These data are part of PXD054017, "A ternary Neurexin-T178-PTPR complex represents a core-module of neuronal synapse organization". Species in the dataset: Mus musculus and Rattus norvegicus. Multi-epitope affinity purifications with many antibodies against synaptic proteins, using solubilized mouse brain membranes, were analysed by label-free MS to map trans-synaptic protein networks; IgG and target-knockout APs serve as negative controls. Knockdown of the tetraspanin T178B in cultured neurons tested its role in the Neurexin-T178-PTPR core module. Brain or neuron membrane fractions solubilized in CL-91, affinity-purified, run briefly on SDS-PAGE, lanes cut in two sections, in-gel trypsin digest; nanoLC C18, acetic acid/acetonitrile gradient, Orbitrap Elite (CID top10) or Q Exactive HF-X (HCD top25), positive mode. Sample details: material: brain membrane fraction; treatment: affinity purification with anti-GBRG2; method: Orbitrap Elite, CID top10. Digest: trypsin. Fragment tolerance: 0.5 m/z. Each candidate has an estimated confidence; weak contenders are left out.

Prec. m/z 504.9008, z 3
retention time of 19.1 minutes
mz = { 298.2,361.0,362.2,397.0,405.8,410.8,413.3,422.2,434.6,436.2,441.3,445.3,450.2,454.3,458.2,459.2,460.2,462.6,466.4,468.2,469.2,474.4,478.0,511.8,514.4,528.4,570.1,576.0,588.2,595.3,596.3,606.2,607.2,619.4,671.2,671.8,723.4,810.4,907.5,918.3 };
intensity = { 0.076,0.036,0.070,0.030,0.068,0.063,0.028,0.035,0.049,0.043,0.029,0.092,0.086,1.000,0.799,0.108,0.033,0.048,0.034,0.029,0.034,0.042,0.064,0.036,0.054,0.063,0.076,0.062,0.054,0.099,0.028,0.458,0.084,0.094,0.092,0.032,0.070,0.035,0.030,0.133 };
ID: [Formyl]-SC[Carbamidomethyl]SKDPSGAHPSVR [likely]; else S[Formyl]C[Carbamidomethyl]SKDPSGAHPSVR [unlikely]
Same sequence; the site is what is uncertain.
Measured neutral mass: 1511.681 Da
Ion assignments (first sequence):
458.2: y4
595.3: y5
298.2: y5²⁺
723.4: y7
362.2: y7²⁺
810.4: y8
405.8: y8²⁺
907.5: y9
454.3: y9²⁺
511.8: y10²⁺
576.0: y11²⁺
619.4: y12²⁺
606.2: b5
918.3: b9
528.4: b10²⁺
441.3: y4-NH3
445.3: y9-H2O²⁺
588.2: b5-H2O
459.2: y4 iso1
596.3: y5 iso1
607.2: b5 iso1